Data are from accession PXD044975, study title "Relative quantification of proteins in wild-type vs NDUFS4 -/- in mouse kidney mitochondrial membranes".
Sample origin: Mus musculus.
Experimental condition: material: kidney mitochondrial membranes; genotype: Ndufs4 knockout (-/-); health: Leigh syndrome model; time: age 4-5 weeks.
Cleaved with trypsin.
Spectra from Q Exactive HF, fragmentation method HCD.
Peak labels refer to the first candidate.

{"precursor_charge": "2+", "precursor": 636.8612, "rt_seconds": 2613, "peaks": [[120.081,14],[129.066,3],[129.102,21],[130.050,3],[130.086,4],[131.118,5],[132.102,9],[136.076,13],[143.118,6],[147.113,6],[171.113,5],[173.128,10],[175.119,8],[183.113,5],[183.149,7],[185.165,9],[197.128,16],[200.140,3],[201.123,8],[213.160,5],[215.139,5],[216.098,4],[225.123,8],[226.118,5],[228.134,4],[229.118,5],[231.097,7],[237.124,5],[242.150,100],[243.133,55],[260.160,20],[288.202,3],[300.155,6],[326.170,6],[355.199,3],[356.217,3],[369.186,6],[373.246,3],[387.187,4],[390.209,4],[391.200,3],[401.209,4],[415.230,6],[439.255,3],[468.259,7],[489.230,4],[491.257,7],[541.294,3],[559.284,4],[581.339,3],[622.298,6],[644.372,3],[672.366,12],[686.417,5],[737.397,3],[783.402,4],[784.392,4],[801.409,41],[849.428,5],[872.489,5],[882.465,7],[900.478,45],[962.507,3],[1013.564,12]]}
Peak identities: 132.10 = y1, 216.10 = int(ASG), 242.15 = y2-H2O, 243.13 = y2-NH3, 260.16 = y2, 300.16 = int(GIE), 356.22 = y3-NH3, 373.25 = y3, 387.19 = int(SGIE), 401.21 = b8(2+), 415.23 = b4, 559.28 = b6, 644.37 = a7, 672.37 = b7, 783.40 = b8-H2O, 801.41 = b8, 872.49 = a9, 882.47 = b9-H2O, 900.48 = b9, 1013.56 = b10
Match: KSQASGIEVIQL 0.99
PTMs: none
Calculated monoisotopic mass: 1271.7085 Da
Error: -0.5 ppm
Intensity explained: 56%
Bonds covered: 7 of 11
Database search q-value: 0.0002
Taxon: Mus musculus
Residues the ladder does not order: K1-A4, S5-G6